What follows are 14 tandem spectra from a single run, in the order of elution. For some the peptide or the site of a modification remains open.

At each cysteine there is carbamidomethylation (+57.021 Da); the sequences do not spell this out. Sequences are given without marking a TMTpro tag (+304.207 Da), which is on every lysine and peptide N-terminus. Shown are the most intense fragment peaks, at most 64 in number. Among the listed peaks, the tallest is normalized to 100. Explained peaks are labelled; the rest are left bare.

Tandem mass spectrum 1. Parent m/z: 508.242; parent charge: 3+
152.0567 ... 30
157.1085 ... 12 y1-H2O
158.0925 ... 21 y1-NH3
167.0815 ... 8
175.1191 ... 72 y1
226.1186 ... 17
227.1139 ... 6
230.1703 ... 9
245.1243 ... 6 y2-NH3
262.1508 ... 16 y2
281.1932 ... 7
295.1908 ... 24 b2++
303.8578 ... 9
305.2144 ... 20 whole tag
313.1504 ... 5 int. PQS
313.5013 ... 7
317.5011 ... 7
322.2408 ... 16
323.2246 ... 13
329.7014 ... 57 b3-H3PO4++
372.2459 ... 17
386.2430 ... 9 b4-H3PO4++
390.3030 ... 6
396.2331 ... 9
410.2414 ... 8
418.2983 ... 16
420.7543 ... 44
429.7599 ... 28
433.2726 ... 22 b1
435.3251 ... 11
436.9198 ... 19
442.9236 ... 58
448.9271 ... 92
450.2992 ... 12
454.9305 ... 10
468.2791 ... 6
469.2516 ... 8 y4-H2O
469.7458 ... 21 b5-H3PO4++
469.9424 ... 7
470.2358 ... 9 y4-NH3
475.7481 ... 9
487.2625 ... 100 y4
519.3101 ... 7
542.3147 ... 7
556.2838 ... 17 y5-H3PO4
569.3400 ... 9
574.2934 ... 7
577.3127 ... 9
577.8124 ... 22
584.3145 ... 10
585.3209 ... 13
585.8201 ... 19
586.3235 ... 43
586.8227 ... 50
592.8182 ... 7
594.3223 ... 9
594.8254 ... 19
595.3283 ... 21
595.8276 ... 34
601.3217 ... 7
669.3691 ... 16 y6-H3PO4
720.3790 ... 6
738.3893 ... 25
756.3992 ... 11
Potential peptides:
1. QRS[Phospho]LS[Phospho]PQSR - 0.99
Mods: phosphorylation on S3 and phosphorylation on S5
Neutral mass: 1521.704 Da
Order not fixed by the main ion series: S3-S5, P6-Q7

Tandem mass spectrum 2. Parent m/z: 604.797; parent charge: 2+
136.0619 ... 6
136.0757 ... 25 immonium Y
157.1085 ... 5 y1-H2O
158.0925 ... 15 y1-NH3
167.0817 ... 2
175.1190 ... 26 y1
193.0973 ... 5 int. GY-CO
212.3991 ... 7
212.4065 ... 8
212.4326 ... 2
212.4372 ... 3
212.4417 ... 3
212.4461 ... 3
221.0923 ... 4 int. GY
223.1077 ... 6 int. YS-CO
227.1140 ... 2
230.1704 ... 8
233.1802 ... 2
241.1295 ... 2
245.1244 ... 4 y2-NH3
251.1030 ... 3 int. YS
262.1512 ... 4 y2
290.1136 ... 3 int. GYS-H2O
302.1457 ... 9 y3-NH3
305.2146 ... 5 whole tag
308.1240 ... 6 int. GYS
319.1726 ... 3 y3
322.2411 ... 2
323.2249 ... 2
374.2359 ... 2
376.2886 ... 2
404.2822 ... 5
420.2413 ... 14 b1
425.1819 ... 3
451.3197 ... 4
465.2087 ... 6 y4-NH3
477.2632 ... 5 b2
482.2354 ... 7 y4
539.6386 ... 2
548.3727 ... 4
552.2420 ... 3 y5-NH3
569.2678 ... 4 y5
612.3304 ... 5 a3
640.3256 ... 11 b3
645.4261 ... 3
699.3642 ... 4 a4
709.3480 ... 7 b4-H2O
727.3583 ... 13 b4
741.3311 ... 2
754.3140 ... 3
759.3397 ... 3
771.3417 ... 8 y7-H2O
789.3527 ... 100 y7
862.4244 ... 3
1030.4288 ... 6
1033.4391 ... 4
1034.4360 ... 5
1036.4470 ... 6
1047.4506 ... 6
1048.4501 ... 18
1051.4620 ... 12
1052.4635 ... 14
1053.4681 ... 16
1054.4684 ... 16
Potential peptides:
1. DGYSYGSR - 0.99
Mods: only the fixed ones
Neutral mass: 1207.579 Da
Order not fixed by the main ion series: none

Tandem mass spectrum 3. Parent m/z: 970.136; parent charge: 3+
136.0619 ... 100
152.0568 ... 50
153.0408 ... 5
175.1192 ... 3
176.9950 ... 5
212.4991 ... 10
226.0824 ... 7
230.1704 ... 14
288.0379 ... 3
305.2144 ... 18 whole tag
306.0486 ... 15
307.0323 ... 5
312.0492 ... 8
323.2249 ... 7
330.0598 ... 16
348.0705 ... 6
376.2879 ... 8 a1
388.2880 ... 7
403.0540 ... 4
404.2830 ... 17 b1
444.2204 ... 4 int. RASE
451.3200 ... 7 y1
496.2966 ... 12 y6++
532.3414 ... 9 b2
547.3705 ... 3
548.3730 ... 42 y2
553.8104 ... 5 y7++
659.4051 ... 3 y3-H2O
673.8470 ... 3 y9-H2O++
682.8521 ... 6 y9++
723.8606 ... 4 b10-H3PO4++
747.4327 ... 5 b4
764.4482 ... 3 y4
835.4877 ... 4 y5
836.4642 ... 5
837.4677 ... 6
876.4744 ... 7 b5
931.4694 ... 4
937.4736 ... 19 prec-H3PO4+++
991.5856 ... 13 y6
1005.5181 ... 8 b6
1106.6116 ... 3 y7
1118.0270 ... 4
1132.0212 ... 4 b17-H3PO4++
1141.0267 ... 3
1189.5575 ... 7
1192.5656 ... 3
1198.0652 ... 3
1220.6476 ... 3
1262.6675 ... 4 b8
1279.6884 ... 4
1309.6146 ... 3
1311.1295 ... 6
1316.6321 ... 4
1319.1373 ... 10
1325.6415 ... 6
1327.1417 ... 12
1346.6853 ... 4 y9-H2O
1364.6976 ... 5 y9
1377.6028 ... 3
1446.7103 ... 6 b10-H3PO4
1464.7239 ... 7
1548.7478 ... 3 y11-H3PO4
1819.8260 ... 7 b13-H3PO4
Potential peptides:
1. VQSQEETRS[Phospho]DEEDRASEPK - 0.90
2. VQSQEET[Phospho]RSDEEDRASEPK - 0.10
Mods: phosphorylation on S9
Neutral mass: 2907.386 Da
Order not fixed by the main ion series: S3-Q4, T7-R8, S9-D10, S16-E17

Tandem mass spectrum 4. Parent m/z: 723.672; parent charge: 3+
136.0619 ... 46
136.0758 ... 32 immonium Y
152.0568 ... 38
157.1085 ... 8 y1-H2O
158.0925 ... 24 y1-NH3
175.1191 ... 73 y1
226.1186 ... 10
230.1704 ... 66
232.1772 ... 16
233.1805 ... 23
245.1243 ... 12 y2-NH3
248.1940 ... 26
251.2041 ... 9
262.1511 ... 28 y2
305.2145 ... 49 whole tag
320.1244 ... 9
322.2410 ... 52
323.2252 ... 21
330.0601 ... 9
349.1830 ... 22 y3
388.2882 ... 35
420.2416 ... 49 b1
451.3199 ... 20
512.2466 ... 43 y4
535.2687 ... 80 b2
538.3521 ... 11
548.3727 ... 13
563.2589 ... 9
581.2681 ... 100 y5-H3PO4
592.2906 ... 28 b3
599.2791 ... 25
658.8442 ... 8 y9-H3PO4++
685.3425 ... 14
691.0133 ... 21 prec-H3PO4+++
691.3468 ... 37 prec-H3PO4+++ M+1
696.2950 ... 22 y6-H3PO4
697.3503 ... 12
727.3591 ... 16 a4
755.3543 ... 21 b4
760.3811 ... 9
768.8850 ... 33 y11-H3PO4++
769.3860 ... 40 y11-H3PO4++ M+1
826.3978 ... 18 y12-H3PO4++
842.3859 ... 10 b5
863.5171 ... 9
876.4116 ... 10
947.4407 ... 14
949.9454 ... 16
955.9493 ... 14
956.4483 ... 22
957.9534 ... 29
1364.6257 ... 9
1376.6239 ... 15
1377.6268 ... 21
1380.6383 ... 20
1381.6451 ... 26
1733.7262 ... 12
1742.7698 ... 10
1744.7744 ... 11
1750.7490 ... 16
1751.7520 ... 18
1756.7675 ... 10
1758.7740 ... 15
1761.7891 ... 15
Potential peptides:
1. DDGYSTKDS[Phospho]YSSR - 0.80
2. DDGYST[Phospho]KDSYSSR - 0.15
Neutral mass: 2167.994 Da

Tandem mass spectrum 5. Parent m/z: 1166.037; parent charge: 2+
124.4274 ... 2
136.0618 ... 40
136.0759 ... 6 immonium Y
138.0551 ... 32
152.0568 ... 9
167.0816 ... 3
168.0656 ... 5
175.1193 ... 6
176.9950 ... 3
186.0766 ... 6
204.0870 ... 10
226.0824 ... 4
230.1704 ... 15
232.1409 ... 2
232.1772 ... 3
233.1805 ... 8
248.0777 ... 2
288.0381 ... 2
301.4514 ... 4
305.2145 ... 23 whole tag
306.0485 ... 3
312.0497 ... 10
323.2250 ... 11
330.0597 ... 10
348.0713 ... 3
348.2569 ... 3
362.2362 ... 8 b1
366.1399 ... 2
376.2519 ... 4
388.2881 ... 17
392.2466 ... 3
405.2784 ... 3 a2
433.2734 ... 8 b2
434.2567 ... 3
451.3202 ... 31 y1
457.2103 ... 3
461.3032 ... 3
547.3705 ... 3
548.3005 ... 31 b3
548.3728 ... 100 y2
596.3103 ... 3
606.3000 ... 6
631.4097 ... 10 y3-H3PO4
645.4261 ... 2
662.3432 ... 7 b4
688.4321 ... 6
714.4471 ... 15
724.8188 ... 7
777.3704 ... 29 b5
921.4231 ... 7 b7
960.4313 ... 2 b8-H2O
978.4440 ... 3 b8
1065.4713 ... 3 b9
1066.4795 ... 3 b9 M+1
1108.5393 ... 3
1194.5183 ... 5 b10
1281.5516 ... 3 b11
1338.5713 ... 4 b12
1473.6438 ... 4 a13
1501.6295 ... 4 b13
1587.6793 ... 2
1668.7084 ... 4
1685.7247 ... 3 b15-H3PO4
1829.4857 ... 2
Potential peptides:
1. GADNDGSGSESGYTT[Phospho]PK - 0.95
Mods: phosphorylation on T15
Neutral mass: 2330.059 Da
Order not fixed by the main ion series: G6-S7, T14-T15

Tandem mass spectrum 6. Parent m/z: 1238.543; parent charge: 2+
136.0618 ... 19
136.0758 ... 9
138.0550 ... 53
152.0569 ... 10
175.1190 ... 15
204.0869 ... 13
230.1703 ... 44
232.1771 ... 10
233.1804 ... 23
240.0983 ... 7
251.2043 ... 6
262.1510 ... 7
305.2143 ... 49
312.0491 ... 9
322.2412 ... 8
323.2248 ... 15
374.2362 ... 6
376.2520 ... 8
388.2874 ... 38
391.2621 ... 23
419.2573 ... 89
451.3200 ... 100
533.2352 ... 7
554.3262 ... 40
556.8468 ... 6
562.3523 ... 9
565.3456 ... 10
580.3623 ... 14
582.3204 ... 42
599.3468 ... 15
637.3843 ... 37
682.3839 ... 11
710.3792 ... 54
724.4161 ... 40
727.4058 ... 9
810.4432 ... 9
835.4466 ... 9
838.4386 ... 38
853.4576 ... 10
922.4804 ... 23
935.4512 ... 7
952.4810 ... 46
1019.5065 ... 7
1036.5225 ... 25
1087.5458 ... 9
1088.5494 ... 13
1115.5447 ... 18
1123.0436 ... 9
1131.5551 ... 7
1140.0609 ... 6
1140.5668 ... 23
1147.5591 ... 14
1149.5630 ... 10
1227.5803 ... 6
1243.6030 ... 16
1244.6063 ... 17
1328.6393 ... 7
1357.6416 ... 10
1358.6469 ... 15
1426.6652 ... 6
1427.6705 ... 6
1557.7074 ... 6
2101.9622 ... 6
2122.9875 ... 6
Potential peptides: unidentified
Neutral mass: 2475.071 Da

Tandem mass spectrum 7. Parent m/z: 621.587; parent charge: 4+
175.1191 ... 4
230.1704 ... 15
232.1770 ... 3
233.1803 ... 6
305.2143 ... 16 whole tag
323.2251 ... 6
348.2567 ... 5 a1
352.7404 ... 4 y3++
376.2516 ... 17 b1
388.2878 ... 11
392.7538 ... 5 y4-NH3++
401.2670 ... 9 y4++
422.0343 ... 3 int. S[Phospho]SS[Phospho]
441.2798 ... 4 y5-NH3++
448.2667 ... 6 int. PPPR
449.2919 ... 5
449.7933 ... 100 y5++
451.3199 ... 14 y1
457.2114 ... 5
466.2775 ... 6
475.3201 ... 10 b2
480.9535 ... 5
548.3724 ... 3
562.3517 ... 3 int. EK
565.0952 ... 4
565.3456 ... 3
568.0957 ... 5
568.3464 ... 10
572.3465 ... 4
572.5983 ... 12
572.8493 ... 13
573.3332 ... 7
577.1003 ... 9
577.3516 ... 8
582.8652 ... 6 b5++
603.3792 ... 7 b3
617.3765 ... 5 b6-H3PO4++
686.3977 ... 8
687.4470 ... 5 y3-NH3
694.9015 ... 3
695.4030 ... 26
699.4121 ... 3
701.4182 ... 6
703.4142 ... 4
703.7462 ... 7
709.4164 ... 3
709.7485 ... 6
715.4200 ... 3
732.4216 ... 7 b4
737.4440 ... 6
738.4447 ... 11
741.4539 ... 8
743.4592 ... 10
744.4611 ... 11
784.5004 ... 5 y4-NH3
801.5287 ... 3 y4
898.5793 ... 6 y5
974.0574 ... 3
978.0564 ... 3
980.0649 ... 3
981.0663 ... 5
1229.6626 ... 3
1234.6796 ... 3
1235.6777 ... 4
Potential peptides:
1. AVQEKS[Phospho]SS[Phospho]PPPRK - 0.75
2. AVQEKS[Phospho]S[Phospho]SPPPRK - 0.15
3. AVQEKSS[Phospho]S[Phospho]PPPRK - 0.10
Neutral mass: 2482.319 Da

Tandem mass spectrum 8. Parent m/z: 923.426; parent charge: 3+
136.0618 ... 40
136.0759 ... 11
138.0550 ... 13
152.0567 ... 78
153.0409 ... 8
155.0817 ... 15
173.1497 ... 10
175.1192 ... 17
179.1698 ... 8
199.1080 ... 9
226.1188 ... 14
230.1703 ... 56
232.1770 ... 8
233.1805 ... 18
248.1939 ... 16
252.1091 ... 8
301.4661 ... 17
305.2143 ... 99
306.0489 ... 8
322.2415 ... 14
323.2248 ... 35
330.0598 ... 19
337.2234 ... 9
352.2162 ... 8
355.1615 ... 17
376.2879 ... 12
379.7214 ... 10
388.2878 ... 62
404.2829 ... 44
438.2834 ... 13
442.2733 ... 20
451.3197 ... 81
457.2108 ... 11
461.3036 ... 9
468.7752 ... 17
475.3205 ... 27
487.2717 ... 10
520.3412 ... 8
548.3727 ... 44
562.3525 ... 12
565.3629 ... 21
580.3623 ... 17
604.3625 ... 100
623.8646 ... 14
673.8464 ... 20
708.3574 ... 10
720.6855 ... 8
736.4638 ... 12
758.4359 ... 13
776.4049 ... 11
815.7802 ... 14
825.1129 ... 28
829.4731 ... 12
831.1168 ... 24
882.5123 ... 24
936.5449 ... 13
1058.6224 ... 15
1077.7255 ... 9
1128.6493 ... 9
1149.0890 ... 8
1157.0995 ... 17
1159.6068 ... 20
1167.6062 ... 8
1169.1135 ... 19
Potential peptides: unknown
Neutral mass: 2767.256 Da

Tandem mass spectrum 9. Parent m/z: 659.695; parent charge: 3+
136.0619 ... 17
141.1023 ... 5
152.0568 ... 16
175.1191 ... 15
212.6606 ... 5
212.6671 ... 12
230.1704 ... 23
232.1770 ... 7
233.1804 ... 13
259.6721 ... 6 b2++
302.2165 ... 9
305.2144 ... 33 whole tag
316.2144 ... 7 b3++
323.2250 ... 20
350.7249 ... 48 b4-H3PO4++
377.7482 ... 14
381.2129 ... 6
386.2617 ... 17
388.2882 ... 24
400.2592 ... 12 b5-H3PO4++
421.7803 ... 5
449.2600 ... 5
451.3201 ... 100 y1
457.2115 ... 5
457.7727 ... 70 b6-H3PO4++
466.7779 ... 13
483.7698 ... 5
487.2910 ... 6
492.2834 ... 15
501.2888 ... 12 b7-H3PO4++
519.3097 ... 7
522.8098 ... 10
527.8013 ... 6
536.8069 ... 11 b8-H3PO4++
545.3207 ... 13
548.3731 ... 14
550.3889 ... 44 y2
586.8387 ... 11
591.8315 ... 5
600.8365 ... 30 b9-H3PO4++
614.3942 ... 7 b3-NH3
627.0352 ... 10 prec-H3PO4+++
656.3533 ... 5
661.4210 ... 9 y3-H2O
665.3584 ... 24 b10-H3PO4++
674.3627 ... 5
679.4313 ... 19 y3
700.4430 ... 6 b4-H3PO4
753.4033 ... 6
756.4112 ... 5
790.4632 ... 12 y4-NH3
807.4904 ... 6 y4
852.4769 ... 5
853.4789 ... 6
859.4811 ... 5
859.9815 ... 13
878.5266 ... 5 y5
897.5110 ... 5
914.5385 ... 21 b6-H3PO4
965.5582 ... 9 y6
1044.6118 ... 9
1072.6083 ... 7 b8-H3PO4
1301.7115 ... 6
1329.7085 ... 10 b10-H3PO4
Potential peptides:
1. RGLS[Phospho]VDSAQEVK - 0.99
Mods: phosphorylation on S4
Neutral mass: 1976.063 Da
Order not fixed by the main ion series: R1-G2, S4-D6

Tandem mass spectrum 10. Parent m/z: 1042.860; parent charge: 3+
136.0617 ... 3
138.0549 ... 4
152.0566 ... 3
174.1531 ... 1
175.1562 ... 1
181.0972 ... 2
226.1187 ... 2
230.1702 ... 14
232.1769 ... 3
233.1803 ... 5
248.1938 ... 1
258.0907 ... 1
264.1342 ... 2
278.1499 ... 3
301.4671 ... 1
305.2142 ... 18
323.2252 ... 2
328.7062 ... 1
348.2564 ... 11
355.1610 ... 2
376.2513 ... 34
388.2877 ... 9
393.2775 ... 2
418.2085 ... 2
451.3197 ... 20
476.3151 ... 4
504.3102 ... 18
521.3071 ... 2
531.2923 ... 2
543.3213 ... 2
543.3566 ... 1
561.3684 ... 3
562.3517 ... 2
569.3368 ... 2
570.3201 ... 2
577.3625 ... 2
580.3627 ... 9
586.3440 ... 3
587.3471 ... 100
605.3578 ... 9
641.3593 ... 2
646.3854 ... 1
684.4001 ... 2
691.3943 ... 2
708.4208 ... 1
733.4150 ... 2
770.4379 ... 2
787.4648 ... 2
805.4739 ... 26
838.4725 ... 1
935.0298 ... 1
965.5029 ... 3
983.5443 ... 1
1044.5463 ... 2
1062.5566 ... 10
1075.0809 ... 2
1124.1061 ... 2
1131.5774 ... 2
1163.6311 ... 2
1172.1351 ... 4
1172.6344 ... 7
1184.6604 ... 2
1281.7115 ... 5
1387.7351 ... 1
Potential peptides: unidentified
Neutral mass: 3125.558 Da

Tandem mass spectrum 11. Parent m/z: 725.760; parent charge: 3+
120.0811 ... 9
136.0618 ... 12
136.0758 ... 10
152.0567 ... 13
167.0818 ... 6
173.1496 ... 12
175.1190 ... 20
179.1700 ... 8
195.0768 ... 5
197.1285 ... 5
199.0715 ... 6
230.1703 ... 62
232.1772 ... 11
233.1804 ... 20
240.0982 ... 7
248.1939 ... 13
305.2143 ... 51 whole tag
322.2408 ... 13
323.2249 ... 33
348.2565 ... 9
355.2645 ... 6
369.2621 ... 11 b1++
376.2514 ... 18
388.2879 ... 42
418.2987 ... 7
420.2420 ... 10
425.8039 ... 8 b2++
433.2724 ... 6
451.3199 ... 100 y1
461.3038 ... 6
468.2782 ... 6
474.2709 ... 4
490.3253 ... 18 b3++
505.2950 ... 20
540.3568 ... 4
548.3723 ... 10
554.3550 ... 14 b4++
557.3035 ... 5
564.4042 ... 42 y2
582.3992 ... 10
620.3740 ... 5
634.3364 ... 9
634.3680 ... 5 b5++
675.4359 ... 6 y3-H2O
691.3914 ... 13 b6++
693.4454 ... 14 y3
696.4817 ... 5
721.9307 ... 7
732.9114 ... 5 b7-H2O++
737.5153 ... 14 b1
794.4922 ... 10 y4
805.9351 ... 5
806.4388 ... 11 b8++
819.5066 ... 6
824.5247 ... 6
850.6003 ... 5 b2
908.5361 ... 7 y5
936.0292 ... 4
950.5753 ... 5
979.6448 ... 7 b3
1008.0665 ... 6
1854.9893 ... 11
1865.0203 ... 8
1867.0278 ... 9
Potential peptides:
1. KLEQCNTELK - 0.99
Mods: only the fixed ones
Neutral mass: 2174.258 Da
Order not fixed by the main ion series: none

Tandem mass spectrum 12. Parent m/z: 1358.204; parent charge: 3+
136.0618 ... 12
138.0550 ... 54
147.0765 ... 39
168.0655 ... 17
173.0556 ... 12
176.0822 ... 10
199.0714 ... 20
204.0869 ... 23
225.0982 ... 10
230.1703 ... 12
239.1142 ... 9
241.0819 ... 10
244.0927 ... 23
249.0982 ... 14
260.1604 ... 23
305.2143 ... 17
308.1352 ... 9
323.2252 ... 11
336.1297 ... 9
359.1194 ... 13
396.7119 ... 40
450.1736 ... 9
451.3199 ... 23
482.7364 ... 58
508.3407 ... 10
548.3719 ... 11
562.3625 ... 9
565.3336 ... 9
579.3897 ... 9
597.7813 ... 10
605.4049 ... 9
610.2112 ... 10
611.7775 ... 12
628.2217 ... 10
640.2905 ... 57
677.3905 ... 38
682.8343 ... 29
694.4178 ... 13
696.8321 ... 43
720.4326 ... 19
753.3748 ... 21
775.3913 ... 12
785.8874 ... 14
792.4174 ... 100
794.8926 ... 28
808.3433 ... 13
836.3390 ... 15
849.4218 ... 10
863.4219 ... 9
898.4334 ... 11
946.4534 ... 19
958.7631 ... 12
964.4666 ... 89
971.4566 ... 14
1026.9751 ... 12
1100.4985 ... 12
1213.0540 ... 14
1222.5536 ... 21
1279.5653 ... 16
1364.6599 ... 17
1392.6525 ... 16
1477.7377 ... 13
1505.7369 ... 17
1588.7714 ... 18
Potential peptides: unknown
Neutral mass: 4071.590 Da

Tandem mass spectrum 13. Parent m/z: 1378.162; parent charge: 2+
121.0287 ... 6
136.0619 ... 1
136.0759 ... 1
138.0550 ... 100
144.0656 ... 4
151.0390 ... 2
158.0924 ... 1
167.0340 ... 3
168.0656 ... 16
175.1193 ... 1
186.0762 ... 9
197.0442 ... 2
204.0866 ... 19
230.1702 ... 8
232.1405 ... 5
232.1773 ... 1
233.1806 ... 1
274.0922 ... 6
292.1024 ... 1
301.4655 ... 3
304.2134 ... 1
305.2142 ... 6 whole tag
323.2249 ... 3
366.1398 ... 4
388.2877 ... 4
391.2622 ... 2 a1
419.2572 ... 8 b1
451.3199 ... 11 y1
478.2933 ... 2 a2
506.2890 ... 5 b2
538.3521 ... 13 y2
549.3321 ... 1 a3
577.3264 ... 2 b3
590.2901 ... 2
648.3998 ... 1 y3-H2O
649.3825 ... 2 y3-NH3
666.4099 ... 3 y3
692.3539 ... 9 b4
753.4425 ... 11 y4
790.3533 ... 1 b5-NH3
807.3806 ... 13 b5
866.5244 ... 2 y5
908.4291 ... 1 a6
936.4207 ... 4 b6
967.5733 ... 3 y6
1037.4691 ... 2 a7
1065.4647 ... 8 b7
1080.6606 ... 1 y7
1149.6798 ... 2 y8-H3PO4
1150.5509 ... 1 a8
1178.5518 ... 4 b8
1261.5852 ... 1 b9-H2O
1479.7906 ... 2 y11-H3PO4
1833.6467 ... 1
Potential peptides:
1. NSADDEELTNDS[Phospho]LTLSQSK - 0.85
2. NSADDEELT[Phospho]NDSLTLSQSK - 0.15
Mods: phosphorylation on S12
Neutral mass: 2754.309 Da
Order not fixed by the main ion series: T9-S12

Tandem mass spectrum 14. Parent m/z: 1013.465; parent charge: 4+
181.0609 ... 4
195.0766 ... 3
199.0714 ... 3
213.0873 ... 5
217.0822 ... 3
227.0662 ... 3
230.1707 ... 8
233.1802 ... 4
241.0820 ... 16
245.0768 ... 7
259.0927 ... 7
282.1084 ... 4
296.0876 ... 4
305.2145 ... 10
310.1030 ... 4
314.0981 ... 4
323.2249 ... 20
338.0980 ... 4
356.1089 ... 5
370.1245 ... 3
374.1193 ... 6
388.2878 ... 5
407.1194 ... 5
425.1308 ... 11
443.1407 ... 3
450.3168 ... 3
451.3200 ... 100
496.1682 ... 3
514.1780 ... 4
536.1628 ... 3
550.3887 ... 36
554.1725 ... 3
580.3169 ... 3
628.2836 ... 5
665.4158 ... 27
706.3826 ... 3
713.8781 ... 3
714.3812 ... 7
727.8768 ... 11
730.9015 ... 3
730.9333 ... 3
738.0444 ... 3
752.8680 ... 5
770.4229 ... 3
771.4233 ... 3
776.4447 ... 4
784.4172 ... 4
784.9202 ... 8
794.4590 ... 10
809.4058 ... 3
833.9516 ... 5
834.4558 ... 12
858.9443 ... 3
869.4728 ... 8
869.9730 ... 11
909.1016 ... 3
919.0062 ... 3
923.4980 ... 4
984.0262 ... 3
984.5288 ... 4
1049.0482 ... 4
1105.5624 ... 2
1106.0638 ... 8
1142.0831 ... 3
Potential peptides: not identified
Neutral mass: 4049.831 Da

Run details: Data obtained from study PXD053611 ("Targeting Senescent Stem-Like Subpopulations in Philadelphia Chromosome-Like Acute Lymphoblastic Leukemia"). Species sampled: Mus musculus. Conditions of this sample: run type: fraction series; material: leukemia cells from xenograft; health: CRLF2-rearranged Ph-like B-cell acute lymphoblastic leukemia; treatment: ruxolitinib in vivo; extract: TiO2 phosphopeptide enrichment; mixed channels: ruxolitinib 0, 3, 7, 28, 56 days in two xenograft models; fraction: 15. Peptides were generated by digestion with trypsin. MS instrument: Q Exactive HF | fragmentation: HCD.